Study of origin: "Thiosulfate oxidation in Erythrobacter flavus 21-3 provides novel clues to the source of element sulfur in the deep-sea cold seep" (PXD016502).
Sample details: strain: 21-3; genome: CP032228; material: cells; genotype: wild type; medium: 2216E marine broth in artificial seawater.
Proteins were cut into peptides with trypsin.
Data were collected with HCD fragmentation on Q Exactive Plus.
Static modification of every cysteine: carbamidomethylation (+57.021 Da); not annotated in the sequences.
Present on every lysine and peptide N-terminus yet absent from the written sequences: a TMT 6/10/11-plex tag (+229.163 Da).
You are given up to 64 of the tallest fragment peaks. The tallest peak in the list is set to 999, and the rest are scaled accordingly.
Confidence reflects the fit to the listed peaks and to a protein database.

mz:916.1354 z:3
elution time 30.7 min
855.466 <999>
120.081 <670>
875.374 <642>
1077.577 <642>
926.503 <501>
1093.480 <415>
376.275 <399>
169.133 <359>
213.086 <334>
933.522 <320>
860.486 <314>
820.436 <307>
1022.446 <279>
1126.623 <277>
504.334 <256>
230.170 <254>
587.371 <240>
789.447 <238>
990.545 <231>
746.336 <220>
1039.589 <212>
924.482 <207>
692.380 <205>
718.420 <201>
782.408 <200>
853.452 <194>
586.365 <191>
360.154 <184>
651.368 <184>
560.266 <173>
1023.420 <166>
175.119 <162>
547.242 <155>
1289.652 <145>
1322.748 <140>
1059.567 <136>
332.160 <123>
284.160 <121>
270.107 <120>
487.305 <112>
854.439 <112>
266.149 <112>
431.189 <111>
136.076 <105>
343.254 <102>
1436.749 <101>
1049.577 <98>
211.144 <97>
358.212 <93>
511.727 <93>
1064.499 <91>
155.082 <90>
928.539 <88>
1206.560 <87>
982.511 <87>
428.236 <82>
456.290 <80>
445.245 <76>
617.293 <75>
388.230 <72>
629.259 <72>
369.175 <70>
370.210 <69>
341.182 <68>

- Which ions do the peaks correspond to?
  y(1)	376.275
y(2)	504.334
y(3)	651.368
y(4)	782.408
y(5)	853.452
y(6)	924.482
b(1)	343.254
b(4)	692.380
b(5)	820.436
b(6)	933.522
b(7)	990.545
b(8)	1077.577
b(10)	1289.652
y(2)-NH3	487.305
y(3)-CH4SO	587.371
y(5)-CH4SO	789.447
y(6)-CH4SO	860.486
b(8)-H2O	1059.567
a(8)	1049.577
int PDF	360.154
int PDFA	431.189
Imm-F	120.081
tag ion	230.170

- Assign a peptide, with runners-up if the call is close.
  LFSDQLGSPDFAESVAAMM(+15.99)QK
Estimated confidence: confident
Runners-up: none

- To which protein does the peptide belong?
  Enoyl-CoA hydratase (D0Y83_04070, A0A5P6N972), residues 226 to 246; it is shared, with other genes numbering 1.

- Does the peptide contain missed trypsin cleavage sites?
  None.

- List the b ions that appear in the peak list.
  b1, b4, b5, b6, b7, b8 and b10.